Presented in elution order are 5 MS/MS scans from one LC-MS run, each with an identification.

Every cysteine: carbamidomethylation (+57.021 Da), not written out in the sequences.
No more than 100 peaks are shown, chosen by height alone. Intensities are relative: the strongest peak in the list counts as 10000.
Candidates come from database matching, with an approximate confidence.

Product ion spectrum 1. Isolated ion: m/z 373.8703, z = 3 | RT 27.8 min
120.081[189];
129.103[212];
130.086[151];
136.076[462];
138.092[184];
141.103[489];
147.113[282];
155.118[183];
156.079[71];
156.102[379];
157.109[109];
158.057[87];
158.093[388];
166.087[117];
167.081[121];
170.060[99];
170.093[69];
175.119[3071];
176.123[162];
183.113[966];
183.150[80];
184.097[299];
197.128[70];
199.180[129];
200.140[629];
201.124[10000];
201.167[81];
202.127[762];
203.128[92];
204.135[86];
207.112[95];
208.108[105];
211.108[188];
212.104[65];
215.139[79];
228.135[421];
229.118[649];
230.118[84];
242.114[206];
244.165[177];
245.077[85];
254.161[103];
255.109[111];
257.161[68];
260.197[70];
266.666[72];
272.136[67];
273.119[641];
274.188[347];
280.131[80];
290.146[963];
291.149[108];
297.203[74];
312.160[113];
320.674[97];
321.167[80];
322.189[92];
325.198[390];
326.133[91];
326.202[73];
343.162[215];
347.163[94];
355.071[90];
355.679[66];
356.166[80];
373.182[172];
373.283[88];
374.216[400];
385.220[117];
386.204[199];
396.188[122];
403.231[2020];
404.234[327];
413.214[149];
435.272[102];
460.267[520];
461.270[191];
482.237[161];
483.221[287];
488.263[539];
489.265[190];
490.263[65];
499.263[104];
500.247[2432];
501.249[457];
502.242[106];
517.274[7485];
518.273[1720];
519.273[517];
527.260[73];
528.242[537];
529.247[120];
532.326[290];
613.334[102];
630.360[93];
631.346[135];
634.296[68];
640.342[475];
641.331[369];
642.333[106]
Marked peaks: 136.076 -> Imm-Y | 157.109 -> y_1-H2O | 158.093 -> y_1-NH3 | 175.119 -> y_1 | 176.123 -> y_1 M+1 | 254.161 -> b_2 | 257.161 -> y_2-NH3 | 274.188 -> y_2 | 297.203 -> a_3 | 325.198 -> b_3 | 326.202 -> b_3 M+1 | 385.220 -> y_3-H2O | 386.204 -> y_3-NH3 | 403.231 -> y_3 | 404.234 -> y_3 M+1 | 460.267 -> a_4 | 461.270 -> a_4 M+1 | 488.263 -> b_4 | 489.265 -> b_4 M+1 | 500.247 -> y_4-H2O | 501.249 -> y_4-H2O M+1 | 613.334 -> y_5-H2O | 631.346 -> y_5
Peptide: RPAYLDEVR picked at isotope +1
Probability: 99%
Not ruled out: nothing close

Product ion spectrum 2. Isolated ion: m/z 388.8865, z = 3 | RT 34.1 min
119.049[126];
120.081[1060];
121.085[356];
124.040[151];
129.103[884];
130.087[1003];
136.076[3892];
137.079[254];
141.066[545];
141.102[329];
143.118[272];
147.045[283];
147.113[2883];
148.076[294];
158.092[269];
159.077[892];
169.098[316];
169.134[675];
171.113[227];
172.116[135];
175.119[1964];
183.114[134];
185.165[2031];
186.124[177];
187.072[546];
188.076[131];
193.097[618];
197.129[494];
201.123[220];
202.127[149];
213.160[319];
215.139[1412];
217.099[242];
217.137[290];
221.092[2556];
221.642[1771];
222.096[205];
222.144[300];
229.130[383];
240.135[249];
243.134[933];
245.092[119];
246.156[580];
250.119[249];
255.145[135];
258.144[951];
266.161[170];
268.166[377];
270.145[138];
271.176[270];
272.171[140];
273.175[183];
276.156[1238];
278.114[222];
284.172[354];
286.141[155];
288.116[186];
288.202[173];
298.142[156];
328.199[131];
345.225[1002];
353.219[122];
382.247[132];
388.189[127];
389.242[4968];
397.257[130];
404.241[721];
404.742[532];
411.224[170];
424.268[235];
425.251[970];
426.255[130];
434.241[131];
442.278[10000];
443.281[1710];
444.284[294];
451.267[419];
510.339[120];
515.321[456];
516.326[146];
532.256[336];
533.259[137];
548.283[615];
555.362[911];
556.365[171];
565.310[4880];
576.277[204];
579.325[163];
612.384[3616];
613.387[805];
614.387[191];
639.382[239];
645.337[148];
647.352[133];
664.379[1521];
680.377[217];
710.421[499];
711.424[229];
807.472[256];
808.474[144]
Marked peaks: 129.103 -> y_1-H2O | 130.087 -> y_1-NH3 | 147.113 -> y_1 | 159.077 -> a_2 | 187.072 -> b_2 | 188.076 -> b_2 M+1 | 258.144 -> a_3 | 266.161 -> y_2-H2O | 284.172 -> y_2 | 286.141 -> b_3 | 397.257 -> y_3 | 404.241 -> y_7++ | 404.742 -> y_7++ M+1 | 510.339 -> y_4 | 639.382 -> y_5 | 710.421 -> y_6 | 711.424 -> y_6 M+1 | 807.472 -> y_7 | 808.474 -> y_7 M+1
Peptide: GEVAPAELLHK picked at isotope +1
Probability: 90%
Not ruled out: nothing close

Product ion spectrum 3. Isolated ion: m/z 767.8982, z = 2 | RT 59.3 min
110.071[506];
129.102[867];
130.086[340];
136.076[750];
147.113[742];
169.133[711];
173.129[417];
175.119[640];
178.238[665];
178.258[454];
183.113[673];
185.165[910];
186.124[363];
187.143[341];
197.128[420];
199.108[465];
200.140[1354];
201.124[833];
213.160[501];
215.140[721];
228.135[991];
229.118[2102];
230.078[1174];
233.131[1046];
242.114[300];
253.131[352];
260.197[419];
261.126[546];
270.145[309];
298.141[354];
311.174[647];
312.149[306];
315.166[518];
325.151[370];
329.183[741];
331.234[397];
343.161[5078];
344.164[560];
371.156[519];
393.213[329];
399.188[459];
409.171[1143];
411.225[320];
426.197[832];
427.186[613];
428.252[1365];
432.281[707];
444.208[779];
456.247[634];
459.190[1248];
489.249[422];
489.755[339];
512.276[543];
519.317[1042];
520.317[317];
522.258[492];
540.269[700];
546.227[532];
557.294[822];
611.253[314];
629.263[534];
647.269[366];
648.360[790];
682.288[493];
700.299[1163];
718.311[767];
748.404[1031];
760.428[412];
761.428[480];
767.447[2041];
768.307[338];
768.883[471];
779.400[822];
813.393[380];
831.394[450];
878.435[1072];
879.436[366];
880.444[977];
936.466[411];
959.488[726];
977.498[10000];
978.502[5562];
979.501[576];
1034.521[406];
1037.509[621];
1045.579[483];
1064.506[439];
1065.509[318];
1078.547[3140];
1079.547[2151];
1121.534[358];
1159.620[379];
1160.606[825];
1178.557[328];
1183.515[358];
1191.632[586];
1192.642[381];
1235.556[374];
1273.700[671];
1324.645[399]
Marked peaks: 129.102 -> y_1-H2O | 130.086 -> y_1-NH3 | 147.113 -> y_1 | 187.143 -> internal LT-CO | 197.128 -> internal LT-H2O | 199.108 -> internal TP | 200.140 -> internal NL-CO | 201.124 -> a_2 | 215.140 -> internal LT | 228.135 -> internal NL | 229.118 -> b_2 | 230.078 -> internal DN | 260.197 -> y_2 | 311.174 -> internal NLT-H2O | 315.166 -> a_3 | 325.151 -> b_3-H2O | 329.183 -> internal NLT | 331.234 -> y_3 | 343.161 -> b_3 | 344.164 -> b_3 M+1 | 428.252 -> a_4 | 432.281 -> y_4 | 444.208 -> internal DNLT | 456.247 -> b_4 | 459.190 -> internal PTME | 489.249 -> y_9++ | 519.317 -> y_5 | 520.317 -> y_5 M+1 | 540.269 -> b_5-NH3 | 546.227 -> internal PTMES | 557.294 -> b_5 | 647.269 -> internal PTMEST | 648.360 -> y_6 | 779.400 -> y_7 | 880.444 -> y_8 | 959.488 -> y_9-H2O | 977.498 -> y_9 | 978.502 -> y_9 M+1 | 979.501 -> y_9 M+2 | 1078.547 -> y_10 | 1079.547 -> y_10 M+1 | 1191.632 -> y_11 | 1192.642 -> y_11 M+1
Peptide: LDNLTPTMESTALK picked at isotope +1
Probability: 99%
Not ruled out: nothing close

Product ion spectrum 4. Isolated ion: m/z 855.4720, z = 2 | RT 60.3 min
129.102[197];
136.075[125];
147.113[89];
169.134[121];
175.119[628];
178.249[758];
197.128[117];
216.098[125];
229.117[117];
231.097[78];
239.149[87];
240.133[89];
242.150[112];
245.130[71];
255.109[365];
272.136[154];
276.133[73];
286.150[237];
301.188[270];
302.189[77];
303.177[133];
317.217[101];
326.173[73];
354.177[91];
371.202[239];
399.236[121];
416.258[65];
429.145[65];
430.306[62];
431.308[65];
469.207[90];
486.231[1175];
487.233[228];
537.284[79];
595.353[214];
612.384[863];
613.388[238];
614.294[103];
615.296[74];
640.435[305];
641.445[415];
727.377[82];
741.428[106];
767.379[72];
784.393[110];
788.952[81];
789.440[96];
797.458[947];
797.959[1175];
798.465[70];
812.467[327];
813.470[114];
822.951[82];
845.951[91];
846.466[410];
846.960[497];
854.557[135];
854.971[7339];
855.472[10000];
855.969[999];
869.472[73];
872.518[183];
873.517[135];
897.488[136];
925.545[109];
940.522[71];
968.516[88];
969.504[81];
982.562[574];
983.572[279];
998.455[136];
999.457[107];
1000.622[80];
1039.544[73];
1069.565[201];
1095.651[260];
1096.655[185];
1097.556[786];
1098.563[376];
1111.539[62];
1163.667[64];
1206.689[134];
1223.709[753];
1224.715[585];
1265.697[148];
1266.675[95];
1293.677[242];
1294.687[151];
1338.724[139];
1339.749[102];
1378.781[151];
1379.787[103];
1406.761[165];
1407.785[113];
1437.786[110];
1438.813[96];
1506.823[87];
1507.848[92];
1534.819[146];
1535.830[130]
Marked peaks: 169.134 -> internal PV-CO | 175.119 -> y_1 | 197.128 -> internal PV | 242.150 -> internal QL | 255.109 -> b_2-NH3 | 272.136 -> b_2 | 286.150 -> y_2-NH3 | 303.177 -> y_2 | 326.173 -> internal EPV | 354.177 -> b_3-NH3 | 371.202 -> b_3 | 399.236 -> y_3-NH3 | 416.258 -> y_3 | 469.207 -> b_4-NH3 | 486.231 -> b_4 | 487.233 -> b_4 M+1 | 595.353 -> y_5-NH3 | 612.384 -> y_5 | 613.388 -> y_5 M+1 | 614.294 -> b_5 | 615.296 -> b_5 M+1 | 727.377 -> b_6 | 741.428 -> y_6 | 767.379 -> b_7-NH3 | 784.393 -> b_7 | 788.952 -> y_14-NH3++ | 797.458 -> y_14++ | 797.959 -> y_14++ M+1 | 798.465 -> y_14++ M+2 | 812.467 -> y_7 | 813.470 -> y_7 M+1 | 845.951 -> precursor-H2O++ | 846.466 -> precursor-NH3++ | 846.960 -> precursor-NH3++ M+1 | 854.971 -> precursor++ | 855.472 -> precursor++ M+1 | 855.969 -> precursor++ M+2 | 897.488 -> b_8 | 925.545 -> y_8 | 940.522 -> a_9 | 968.516 -> b_9 | 982.562 -> y_9 | 983.572 -> y_9 M+1 | 1069.565 -> a_10 | 1095.651 -> y_10 | 1096.655 -> y_10 M+1 | 1097.556 -> b_10 | 1098.563 -> b_10 M+1 | 1206.689 -> y_11-NH3 | 1223.709 -> y_11 | 1224.715 -> y_11 M+1 | 1293.677 -> b_12 | 1294.687 -> b_12 M+1 | 1338.724 -> y_12 | 1406.761 -> b_13 | 1437.786 -> y_13 | 1506.823 -> a_14 | 1534.819 -> b_14 | 1535.830 -> b_14 M+1
Peptide: DRVDQLGIAEPVIQR picked at isotope +1
Probability: 99%
Not ruled out: nothing close

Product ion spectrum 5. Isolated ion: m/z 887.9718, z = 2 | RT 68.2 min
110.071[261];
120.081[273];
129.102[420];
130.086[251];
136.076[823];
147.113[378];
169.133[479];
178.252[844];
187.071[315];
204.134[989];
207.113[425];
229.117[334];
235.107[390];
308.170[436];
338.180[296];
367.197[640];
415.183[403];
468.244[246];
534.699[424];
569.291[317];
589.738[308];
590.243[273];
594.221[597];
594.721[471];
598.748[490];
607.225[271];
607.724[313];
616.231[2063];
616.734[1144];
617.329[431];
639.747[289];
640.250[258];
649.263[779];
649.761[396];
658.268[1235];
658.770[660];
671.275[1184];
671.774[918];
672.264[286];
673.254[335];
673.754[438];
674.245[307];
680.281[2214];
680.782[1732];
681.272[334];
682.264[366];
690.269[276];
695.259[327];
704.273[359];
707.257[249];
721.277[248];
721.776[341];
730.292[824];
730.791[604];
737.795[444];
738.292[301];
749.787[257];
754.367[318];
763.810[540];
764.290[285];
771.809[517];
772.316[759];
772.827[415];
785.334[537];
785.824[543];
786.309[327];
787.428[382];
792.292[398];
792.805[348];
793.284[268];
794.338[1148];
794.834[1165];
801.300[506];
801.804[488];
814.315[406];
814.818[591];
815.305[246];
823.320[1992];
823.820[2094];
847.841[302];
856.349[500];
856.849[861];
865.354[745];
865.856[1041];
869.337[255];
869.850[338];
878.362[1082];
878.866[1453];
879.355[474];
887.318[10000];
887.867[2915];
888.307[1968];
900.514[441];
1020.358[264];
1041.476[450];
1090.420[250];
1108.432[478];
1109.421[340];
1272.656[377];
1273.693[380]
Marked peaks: 129.102 -> y_1-H2O | 130.086 -> y_1-NH3 | 136.076 -> Imm-Y | 147.113 -> y_1 | 207.113 -> a_2 | 235.107 -> b_2 | 617.329 -> y_5 | 787.428 -> y_7 | 900.514 -> y_8
Peptide: AYAPVSGEVIAVNENLK picked at isotope +1
Probability: 85%
Not ruled out: nothing close

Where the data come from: Taxonomy: Moorella thermoacetica ATCC 39073. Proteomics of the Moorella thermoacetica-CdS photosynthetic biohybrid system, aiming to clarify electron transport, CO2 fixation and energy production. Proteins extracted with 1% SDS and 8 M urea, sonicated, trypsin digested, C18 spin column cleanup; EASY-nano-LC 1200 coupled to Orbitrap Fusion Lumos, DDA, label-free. Recorded for this sample: strain: ATCC 39073. Digestion of the proteins employed trypsin. Which instrument and fragmentation? Orbitrap Fusion Lumos and HCD.